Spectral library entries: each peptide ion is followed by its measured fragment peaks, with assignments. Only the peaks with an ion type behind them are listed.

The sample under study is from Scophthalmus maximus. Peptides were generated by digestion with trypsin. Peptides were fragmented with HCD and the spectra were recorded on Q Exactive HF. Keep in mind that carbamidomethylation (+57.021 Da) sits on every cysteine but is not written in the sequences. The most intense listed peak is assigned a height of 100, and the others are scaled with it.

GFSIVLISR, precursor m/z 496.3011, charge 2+
120.081;59 = F immonium
173.128;16 = int(SI-CO)
175.119;11 = y1+
177.102;61 = a2+
185.165;4 = int(IV-CO)
201.124;10 = int(SI)
205.097;24 = b2+
213.160;4 = int(IV)
245.125;5 = y2-NH3+
262.151;10 = y2+
274.119;20 = b3-H2O+
282.182;2 = int(SIV-H2O)
292.129;21 = b3+
300.192;3 = int(SIV)
358.210;3 = y3-NH3+
375.235;18 = y3+
377.221;4 = a4+
387.202;11 = b4-H2O+
405.214;3 = b4+
486.271;3 = b5-H2O+
488.319;51 = y4+
587.387;100 = y5+
700.472;23 = y6+
787.503;70 = y7+
Assignment confidence: very high, 99%

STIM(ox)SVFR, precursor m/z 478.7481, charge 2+
120.081;9 = F immonium
161.092;34 = a2+
171.077;9 = b2-H2O+
175.119;19 = y1+
187.144;18 = int(TI-CO)
189.087;41 = b2+
197.128;15 = int(TI-H2O)
215.138;11 = int(TI)
261.125;10 = int(IM(ox))
284.160;21 = b3-H2O+
296.166;4 = y5-CH4SO++
302.172;7 = b3+
305.162;6 = y2-NH3+
322.186;13 = y2+
328.167;6 = y5++
352.709;6 = y6-CH4SO++
384.707;32 = y6++
421.260;9 = y3+
435.232;5 = y7++
469.742;11 = precursor-H2O++
508.288;77 = y4+
591.324;56 = y5-CH4SO+
637.318;7 = y5-H2O+
655.323;100 = y5+
704.409;36 = y6-CH4SO+
768.407;49 = y6+
Assignment confidence: very high, 99%

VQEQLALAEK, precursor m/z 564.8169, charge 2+
129.102;100 = y1-H2O+
130.086;23 = y1-NH3+
147.113;56 = y1+
200.139;18 = a2+
211.108;26 = b2-NH3+
228.135;58 = b2+
258.143;14 = y2-H2O+
276.155;10 = y2+
347.190;11 = y3+
460.281;12 = y4+
506.278;30 = y9-H2O++
531.316;37 = y5+
644.398;14 = y6+
755.441;12 = y7-NH3+
772.457;21 = y7+
883.488;13 = y8-H2O+
901.497;99 = y8+
1012.524;22 = y9-NH3+
Assignment confidence: very high, 99%

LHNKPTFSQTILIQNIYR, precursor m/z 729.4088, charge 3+
110.072;11 = H immonium
120.081;18 = F immonium
136.076;100 = Y immonium
175.119;15 = y1+
187.144;9 = int(TI-CO)
215.139;8 = int(TI)
251.149;22 = b2+
338.185;9 = y2+
565.308;14 = y4+
568.801;34 = b10-H2O++
569.297;35 = b10-NH3++
577.803;17 = b10++
625.337;12 = b11-H2O++
625.838;13 = b11-NH3++
634.341;15 = b11++
693.368;50 = y5+
723.726;8 = precursor-NH3+++
806.456;50 = y6+
919.541;60 = y7+
1133.677;11 = y9+
1134.672;13 = y9+ isotope
Assignment confidence: very high, 99%

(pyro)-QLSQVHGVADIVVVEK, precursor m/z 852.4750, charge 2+
110.071;51 = H immonium
129.103;100 = y1-H2O+
130.087;40 = y1-NH3+
147.113;91 = y1+
201.125;18 = int(LS)
258.147;40 = y2-H2O+
276.156;58 = y2+
375.223;56 = y3+
440.217;30 = b4+
474.296;26 = y4+
566.296;18 = b11++
583.337;61 = y11++
615.835;33 = b12++
676.340;52 = b6+
733.365;20 = b7+
832.431;34 = b8+
843.470;20 = precursor-H2O++
843.973;27 = precursor-NH3++
872.510;25 = y8+
1018.491;64 = b10+
1028.604;65 = y10+
1131.573;77 = b11+
1165.658;47 = y11+
1230.647;81 = b12+
1329.714;73 = b13+
1428.797;43 = b14+
1557.842;24 = b15+
Assignment confidence: high, 90%

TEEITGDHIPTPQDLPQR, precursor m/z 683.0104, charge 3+
110.071;18 = H immonium
175.119;13 = y1+
197.128;12 = int(IT-H2O)
203.102;49 = a2+
213.087;8 = b2-H2O+
215.139;7 = int(IT)
231.097;62 = b2+
310.114;11 = int(GDH)
341.147;7 = int(PQD)
342.131;7 = b3-H2O+
360.137;32 = b3+
400.233;8 = y3+
411.163;11 = int(TGDH)
427.231;37 = y7++
513.311;24 = y4+
628.341;11 = y5+
739.370;7 = y6-NH3+
756.390;7 = y6+
787.898;21 = y14++
844.441;15 = y15++
853.452;34 = y7+
908.959;34 = y16++
1033.553;9 = y9-H2O+
1051.553;100 = y9+
1164.624;8 = y10+
1194.566;6 = b11+
Assignment confidence: very high, 99%